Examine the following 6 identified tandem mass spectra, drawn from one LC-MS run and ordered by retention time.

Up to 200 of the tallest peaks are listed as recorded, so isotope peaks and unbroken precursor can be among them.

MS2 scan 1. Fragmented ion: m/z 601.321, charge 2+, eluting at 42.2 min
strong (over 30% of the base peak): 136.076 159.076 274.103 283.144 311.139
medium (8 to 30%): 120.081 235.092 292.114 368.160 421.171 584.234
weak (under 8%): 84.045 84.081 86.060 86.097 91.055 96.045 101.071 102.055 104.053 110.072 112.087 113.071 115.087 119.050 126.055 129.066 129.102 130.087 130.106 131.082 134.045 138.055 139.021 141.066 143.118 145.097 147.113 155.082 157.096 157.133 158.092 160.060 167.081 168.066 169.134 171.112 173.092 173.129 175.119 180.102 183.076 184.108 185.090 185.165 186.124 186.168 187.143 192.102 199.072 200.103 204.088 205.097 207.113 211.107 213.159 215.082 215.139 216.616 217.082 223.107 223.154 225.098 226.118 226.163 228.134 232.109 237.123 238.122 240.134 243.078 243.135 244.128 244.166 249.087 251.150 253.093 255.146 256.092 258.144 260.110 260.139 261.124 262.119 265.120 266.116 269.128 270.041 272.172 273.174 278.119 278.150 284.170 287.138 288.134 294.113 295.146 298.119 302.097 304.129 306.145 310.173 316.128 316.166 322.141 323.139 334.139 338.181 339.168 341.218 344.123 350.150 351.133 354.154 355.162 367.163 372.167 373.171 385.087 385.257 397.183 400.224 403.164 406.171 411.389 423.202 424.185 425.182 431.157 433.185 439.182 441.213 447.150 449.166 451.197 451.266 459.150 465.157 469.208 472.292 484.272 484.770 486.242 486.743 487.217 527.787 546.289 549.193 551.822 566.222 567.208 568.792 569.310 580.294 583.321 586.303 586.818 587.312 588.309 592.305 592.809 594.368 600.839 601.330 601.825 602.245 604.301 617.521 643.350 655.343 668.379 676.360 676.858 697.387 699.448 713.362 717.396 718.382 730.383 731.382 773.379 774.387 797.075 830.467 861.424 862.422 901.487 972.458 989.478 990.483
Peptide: IVQMSGNSLPR
Conf.: probable, 90%
Lower-ranked matches: none found
Peak identities: 175.119 is y1, 272.172 is y2, 385.257 is y3, 472.292 is y4, 643.350 is y6, 730.383 is y7, 861.424 is y8, 989.478 is y9, 213.159 is b2, 341.218 is b3, 158.092 is y1-17, 255.146 is y2-17, 569.310 is y5-17, 713.362 is y7-17, 972.458 is y9-17, 486.242 is y9-18^2+, 185.165 is a2, 592.809 is p-17^2+, 84.045 is Imm-Q-17, 86.097 is Imm-L/I, 101.071 is Imm-Q, 104.053 is Imm-M, 112.087 is Imm-R-17, 186.168 is a2 iso1, 273.174 is y2 iso1, 486.743 is y9-18^2+ iso1, 731.382 is y7 iso1, 862.422 is y8 iso1, 990.483 is y9 iso1

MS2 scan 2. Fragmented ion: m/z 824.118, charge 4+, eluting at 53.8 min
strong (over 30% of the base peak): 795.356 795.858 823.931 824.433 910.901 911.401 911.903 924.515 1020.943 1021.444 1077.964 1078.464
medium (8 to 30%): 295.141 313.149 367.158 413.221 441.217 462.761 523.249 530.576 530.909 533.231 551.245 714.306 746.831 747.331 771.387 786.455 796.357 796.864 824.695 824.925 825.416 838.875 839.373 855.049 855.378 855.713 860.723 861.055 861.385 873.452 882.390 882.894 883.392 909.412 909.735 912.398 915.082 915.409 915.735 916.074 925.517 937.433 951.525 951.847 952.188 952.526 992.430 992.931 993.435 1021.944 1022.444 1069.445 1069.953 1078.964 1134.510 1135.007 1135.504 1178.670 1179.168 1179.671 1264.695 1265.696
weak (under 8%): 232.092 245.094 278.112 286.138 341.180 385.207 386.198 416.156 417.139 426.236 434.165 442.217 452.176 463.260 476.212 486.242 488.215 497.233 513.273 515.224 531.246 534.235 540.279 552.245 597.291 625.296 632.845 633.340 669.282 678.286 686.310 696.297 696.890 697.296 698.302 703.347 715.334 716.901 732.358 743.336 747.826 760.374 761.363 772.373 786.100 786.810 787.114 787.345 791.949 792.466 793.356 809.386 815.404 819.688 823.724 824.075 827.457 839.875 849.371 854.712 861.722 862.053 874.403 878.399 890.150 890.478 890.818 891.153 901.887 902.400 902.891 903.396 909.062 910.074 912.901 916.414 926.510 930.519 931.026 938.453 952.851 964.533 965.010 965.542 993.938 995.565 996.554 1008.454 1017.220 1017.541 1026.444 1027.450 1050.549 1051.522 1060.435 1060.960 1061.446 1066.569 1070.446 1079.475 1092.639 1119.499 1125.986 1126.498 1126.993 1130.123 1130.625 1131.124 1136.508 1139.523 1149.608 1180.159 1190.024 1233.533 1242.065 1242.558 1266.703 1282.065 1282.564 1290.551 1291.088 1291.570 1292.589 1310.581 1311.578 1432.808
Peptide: SSGYGVYPSQLNGYGSSPPYSQMDREHSSR
Conf.: confident, 99%
Lower-ranked matches: none found
Peak identities: 486.242 is y4, 771.387 is y6, 386.198 is y6^2+, 698.302 is y11^2+, 746.831 is y12^2+, 795.356 is y13^2+, 530.576 is y13^3+, 838.875 is y14^2+, 882.390 is y15^2+, 910.901 is y16^2+, 992.430 is y17^2+, 1020.943 is y18^2+, 1077.964 is y19^2+, 1134.510 is y20^2+, 1242.065 is y22^2+, 860.723 is y23^3+, 915.082 is y24^3+, 232.092 is b3, 452.176 is b5, 551.245 is b6, 714.306 is b7, 1026.444 is b10, 1139.523 is b11, 1310.581 is b13, 901.887 is y16-18^2+, 902.400 is y16-17^2+, 1069.445 is y19-17^2+, 1125.986 is y20-17^2+, 1190.024 is y21-17^2+, 1233.533 is y22-17^2+, 1282.065 is y23-17^2+, 434.165 is b5-18, 533.231 is b6-18, 696.297 is b7-18, 793.356 is b8-18, 1008.454 is b10-18, 1292.589 is b13-18, 523.249 is a6, 686.310 is a7, 278.112 is internal-GYG, 295.141 is internal-PSQ-18, 313.149 is internal-PSQ, 426.236 is internal-PSQL, 476.212 is internal-YPSQ, 540.279 is internal-PSQLN, 530.909 is y13^3+ iso1, 531.246 is y13^3+ iso2, 534.235 is b6-18 iso1, 552.245 is b6 iso1, 697.296 is b7-18 iso1, 747.331 is y12^2+ iso1, 747.826 is y12^2+ iso2, 795.858 is y13^2+ iso1, 796.357 is y13^2+ iso2, 796.864 is y13^2+ iso3, 839.373 is y14^2+ iso1, 839.875 is y14^2+ iso2, 861.055 is y23^3+ iso1, 861.385 is y23^3+ iso2, 861.722 is y23^3+ iso3, 882.894 is y15^2+ iso1, 883.392 is y15^2+ iso2, 911.401 is y16^2+ iso1, 911.903 is y16^2+ iso2, 912.398 is y16^2+ iso3, 915.409 is y24^3+ iso1, 992.931 is y17^2+ iso1, 993.435 is y17^2+ iso2, 993.938 is y17^2+ iso3, 1021.444 is y18^2+ iso1, 1021.944 is y18^2+ iso2, 1022.444 is y18^2+ iso3, 1027.450 is b10 iso1, 1069.953 is y19-17^2+ iso1, 1070.446 is y19-17^2+ iso2, 1078.464 is y19^2+ iso1, 1078.964 is y19^2+ iso2, 1126.498 is y20-17^2+ iso1, 1126.993 is y20-17^2+ iso2, 1135.007 is y20^2+ iso1, 1135.504 is y20^2+ iso2, 1242.558 is y22^2+ iso1, 1282.564 is y23-17^2+ iso1, 1311.578 is b13 iso1

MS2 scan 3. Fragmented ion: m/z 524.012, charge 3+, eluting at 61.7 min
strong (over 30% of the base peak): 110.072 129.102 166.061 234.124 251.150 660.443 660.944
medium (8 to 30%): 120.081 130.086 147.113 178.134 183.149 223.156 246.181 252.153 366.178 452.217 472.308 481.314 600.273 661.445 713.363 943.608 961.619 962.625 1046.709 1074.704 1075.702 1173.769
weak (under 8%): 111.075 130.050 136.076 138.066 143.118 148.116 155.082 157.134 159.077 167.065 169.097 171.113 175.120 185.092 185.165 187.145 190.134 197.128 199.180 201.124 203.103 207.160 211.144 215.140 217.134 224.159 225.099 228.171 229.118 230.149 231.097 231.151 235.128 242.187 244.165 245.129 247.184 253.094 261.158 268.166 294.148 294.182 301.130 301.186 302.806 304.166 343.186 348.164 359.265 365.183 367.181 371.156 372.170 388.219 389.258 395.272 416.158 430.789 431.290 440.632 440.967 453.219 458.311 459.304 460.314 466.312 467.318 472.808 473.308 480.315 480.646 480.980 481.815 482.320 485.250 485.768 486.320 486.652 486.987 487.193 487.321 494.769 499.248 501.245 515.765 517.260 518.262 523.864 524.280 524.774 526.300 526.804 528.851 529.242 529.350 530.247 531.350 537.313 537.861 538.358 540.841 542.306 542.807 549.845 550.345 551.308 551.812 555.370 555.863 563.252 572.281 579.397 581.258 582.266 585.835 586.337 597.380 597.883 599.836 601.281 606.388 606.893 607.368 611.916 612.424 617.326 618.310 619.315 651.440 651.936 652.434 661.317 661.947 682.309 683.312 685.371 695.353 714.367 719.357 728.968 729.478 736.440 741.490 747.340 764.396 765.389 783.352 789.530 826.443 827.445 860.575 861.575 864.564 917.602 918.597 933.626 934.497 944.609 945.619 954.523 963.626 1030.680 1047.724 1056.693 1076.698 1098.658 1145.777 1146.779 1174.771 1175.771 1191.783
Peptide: IHPLVRLPLATIVK
Conf.: confident, 99%
Lower-ranked matches: none found
Peak identities: 147.113 is y1, 246.181 is y2, 359.265 is y3, 460.314 is y4, 531.350 is y5, 741.490 is y7, 555.370 is y10^2+, 611.916 is y11^2+, 660.443 is y12^2+, 440.632 is y12^3+, 728.968 is y13^2+, 486.320 is y13^3+, 251.150 is b2, 555.863 is b10^2+, 606.388 is b11^2+, 129.102 is y1-18, 130.086 is y1-17, 228.171 is y2-18, 651.440 is y12-18^2+, 651.936 is y12-17^2+, 597.380 is b11-18^2+, 223.156 is a2, 466.312 is internal-PLVR, 579.397 is internal-PLVRL, 110.072 is Imm-H, 111.075 is Imm-H iso1, 148.116 is y1 iso1, 224.159 is a2 iso1, 247.184 is y2 iso1, 252.153 is b2 iso1, 440.967 is y12^3+ iso1, 486.652 is y13^3+ iso1, 486.987 is y13^3+ iso2, 487.321 is y13^3+ iso3, 597.883 is b11-18^2+ iso1, 606.893 is b11^2+ iso1, 652.434 is y12-17^2+ iso1, 660.944 is y12^2+ iso1, 661.445 is y12^2+ iso2, 661.947 is y12^2+ iso3

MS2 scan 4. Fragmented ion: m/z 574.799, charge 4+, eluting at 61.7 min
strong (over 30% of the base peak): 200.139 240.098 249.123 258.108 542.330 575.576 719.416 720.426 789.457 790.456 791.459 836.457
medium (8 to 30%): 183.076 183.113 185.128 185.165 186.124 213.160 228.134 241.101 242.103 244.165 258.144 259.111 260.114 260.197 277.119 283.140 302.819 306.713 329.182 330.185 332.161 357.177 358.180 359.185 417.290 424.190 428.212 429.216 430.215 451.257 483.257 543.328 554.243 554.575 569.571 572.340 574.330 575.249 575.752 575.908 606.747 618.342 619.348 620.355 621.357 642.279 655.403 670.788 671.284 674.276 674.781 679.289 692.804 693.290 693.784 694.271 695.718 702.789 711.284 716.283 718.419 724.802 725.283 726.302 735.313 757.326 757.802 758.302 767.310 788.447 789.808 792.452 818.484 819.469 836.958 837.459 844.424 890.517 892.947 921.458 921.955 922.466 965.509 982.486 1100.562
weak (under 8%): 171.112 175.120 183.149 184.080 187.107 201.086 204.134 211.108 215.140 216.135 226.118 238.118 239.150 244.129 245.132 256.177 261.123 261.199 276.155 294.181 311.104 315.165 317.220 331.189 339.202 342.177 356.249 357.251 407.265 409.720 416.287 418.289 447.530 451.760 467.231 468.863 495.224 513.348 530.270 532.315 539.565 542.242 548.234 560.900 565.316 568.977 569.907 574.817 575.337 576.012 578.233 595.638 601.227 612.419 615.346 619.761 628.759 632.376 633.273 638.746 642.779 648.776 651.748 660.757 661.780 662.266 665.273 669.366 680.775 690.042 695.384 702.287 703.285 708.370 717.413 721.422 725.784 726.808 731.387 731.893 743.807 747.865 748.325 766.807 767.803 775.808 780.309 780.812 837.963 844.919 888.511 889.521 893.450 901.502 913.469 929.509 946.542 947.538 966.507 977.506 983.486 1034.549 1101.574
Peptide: NINLGPTGNPHAKPTDFDFLK
Conf.: probable, 90%
Lower-ranked matches: none found
Peak identities: 260.197 is y2, 407.265 is y3, 204.134 is y3^2+, 669.366 is y5, 982.486 is y8, 708.370 is y12^2+, 844.424 is y15^2+, 892.947 is y16^2+, 595.638 is y16^3+, 921.458 is y17^2+, 228.134 is b2, 342.177 is b3, 211.108 is b2-17, 200.139 is a2, 261.199 is y2 iso1, 844.919 is y15^2+ iso1, 893.450 is y16^2+ iso1, 921.955 is y17^2+ iso1, 983.486 is y8 iso1
Likely also present: ALM(ox)YIPQLGK, 2+, precursor 575.32. Ions: 185.128 is b2, 317.220 is y3, 332.161 is b3, 495.224 is b4, 542.330 is y5, 965.509 is y8

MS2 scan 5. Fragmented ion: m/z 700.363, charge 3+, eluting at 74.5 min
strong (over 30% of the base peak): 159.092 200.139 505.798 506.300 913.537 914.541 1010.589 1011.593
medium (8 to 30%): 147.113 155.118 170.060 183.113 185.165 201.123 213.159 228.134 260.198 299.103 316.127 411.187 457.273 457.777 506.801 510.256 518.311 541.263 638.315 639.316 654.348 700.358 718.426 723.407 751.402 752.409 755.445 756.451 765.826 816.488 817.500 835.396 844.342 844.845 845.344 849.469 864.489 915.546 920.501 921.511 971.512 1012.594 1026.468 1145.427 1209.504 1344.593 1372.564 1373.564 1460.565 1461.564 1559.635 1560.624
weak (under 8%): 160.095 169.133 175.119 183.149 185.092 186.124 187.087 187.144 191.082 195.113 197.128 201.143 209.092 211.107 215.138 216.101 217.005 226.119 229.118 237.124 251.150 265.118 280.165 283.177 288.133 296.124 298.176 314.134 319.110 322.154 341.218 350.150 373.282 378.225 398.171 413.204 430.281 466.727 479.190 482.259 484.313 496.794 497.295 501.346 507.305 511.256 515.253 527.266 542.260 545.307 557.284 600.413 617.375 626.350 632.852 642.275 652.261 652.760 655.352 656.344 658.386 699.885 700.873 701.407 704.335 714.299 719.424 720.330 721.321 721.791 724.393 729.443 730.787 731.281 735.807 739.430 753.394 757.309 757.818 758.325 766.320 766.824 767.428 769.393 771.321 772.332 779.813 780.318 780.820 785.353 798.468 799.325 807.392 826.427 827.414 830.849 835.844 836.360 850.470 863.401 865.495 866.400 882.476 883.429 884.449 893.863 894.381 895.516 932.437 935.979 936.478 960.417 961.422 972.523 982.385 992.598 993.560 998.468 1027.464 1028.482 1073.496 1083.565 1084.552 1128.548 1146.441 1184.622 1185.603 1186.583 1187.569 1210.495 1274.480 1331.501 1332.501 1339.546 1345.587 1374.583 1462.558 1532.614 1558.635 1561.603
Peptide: DLFSRSEPPVSEPLDVVGR
Conf.: probable, 90%
Lower-ranked matches: none found
Peak identities: 175.119 is y1, 430.281 is y4, 545.307 is y5, 658.386 is y6, 755.445 is y7, 378.225 is y7^2+, 971.512 is y9, 632.852 is y12^2+, 935.979 is y17^2+, 229.118 is b2, 835.396 is b7, 932.437 is b8, 466.727 is b8^2+, 515.253 is b9^2+, 211.107 is b2-18, 769.393 is b14-17^2+, 201.123 is a2, 756.451 is y7 iso1, 936.478 is y17^2+ iso1, 972.523 is y9 iso1

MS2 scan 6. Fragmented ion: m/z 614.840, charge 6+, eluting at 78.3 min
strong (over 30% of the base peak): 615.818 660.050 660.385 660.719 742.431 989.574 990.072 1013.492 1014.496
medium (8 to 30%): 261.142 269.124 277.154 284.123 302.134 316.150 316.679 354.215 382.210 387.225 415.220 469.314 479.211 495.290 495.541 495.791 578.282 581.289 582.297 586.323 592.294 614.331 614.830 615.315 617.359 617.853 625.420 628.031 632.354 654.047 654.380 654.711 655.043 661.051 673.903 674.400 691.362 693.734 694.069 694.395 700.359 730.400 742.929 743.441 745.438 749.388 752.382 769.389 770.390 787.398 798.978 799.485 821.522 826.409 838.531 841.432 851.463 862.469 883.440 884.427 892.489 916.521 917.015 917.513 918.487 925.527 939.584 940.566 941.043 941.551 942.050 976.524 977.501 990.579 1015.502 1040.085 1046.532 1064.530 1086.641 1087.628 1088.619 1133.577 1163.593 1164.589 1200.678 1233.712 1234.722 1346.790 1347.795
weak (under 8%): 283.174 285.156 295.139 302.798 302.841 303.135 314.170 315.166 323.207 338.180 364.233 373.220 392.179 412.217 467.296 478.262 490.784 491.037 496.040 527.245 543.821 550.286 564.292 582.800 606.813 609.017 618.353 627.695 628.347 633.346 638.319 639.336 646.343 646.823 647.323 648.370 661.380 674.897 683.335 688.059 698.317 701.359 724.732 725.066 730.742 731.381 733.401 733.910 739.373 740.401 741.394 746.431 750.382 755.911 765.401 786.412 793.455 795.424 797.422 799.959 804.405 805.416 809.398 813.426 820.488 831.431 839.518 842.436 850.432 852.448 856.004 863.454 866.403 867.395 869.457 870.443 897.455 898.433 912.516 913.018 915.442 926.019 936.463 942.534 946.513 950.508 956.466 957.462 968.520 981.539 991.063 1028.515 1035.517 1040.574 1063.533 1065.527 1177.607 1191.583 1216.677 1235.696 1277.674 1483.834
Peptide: VSDIYLSKEQINSQTPGNLLHLFFTNVRPPKK
Conf.: confident, 99%
Lower-ranked matches: none found
Peak identities: 469.314 is y4, 625.420 is y5, 838.531 is y7, 939.584 is y8, 1086.641 is y9, 543.821 is y9^2+, 1233.712 is y10, 617.359 is y10^2+, 1346.790 is y11, 673.903 is y11^2+, 1483.834 is y12, 742.431 is y12^2+, 495.290 is y12^3+, 798.978 is y13^2+, 941.043 is y16^2+, 627.695 is y16^3+, 989.574 is y17^2+, 660.050 is y17^3+, 1040.085 is y18^2+, 693.734 is y18^3+, 302.134 is b3, 415.220 is b4, 578.282 is b5, 691.362 is b6, 1163.593 is b10, 582.297 is b10^2+, 739.373 is b13^2+, 1216.677 is y10-17, 733.910 is y12-17^2+, 284.123 is b3-18, 387.225 is a4, 550.286 is a5, 269.124 is internal-PGN, 285.156 is internal-GNL, 315.166 is internal-INS, 316.150 is internal-SDI, 323.207 is internal-PPK, 364.233 is internal-LLH, 382.210 is internal-PGNL, 392.179 is internal-DIY, 479.211 is internal-SDIY, 632.354 is internal-PGNLLH, 303.135 is b3 iso1, 582.800 is b10^2+ iso1, 628.031 is y16^3+ iso1, 660.385 is y17^3+ iso1, 660.719 is y17^3+ iso2, 661.051 is y17^3+ iso3, 674.400 is y11^2+ iso1, 674.897 is y11^2+ iso2, 694.069 is y18^3+ iso1, 742.929 is y12^2+ iso1, 799.485 is y13^2+ iso1, 941.551 is y16^2+ iso1, 942.050 is y16^2+ iso2, 990.072 is y17^2+ iso1, 990.579 is y17^2+ iso2, 1164.589 is b10 iso1, 1234.722 is y10 iso1, 1347.795 is y11 iso1

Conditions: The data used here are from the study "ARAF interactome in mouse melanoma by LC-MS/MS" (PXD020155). The sample analysed here came from Mus musculus. Conditions of this sample: strain: NRAS-mutated mouse melanoma cells; material: cultured melanoma cells; medium: HAM F-12 with 10% fetal bovine serum; extract: anti-ARAF immunoprecipitation, on-bead tryptic digest. Proteolytic enzyme: trypsin. MS2 spectra: HCD, acquired on Q Exactive HF-X.